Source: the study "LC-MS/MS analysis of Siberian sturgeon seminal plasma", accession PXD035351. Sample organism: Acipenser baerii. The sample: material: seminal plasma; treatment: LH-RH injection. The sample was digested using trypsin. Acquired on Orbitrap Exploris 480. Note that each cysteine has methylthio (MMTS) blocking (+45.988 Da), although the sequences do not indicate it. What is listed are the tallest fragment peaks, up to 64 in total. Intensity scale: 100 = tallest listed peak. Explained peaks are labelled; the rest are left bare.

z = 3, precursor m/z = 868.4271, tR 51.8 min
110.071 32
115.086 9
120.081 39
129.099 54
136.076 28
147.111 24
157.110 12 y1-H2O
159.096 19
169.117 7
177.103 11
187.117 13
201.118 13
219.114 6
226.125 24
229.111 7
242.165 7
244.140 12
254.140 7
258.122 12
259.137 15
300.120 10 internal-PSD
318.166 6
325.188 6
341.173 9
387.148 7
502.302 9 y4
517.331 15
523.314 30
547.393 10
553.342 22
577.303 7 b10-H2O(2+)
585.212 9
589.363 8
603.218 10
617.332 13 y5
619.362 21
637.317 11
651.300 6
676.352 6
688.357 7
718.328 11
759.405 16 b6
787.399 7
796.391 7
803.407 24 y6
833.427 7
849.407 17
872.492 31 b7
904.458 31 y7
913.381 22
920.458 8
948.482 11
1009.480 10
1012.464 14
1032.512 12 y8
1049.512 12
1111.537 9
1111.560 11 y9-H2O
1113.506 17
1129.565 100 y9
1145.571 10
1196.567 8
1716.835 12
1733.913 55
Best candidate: LKEW(+31.99)VAIPSDSSEPQTWDEVVR (doubtful, 35%)
Neutral mass: 2602.259 Da